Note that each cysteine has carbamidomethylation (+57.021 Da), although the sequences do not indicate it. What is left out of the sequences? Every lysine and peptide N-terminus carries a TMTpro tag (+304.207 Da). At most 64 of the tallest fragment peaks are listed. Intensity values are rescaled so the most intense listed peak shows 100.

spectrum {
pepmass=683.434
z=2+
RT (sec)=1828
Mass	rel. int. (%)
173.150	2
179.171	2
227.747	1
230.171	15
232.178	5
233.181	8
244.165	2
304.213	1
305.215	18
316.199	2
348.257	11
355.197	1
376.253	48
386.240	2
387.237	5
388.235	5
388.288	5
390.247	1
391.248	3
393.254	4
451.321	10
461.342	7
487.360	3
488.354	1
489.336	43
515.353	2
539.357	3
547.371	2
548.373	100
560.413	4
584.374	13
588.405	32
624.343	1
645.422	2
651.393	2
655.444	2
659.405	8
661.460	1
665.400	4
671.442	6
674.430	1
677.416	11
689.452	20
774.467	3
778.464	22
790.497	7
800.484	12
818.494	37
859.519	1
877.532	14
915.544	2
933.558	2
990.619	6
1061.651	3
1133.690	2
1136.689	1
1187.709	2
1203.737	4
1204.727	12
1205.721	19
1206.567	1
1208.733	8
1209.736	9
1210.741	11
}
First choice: AIVTEPK (0.99)
Chemical formula: C50[13C]14H110N10[15N]4O17
Theoretical neutral mass: 1364.8524 Da
Share of listed intensity explained: 71%
Cleavages seen: 6 of 6
Organism: Homo sapiens
Explained peaks: 548.373 is y_2, 376.253 is b_1, 489.336 is b_2, 818.494 is b_5, 588.405 is b_3, 778.464 is y_4, 689.452 is b_4, 305.215 is intact tag, 877.532 is y_5, 800.484 is b_5-H2O, 348.257 is a_1, 677.416 is y_3, 451.321 is y_1, 659.405 is y_3-H2O, 461.342 is a_2, 790.497 is a_5, 990.619 is y_6, 671.442 is b_4-H2O, 560.413 is a_3, 915.544 is b_6, 661.460 is a_4, 674.430 is precursor-H2O^2, 859.519 is y_5-H2O

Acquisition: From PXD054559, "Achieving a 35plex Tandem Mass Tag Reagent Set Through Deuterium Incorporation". organism=Homo sapiens. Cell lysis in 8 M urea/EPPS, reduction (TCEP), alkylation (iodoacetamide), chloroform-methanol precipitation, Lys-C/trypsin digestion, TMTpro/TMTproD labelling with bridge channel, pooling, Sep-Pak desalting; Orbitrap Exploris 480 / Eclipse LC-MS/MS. The sample: material: cells. For digestion, trypsin was used. Peptide fragmentation: HCD.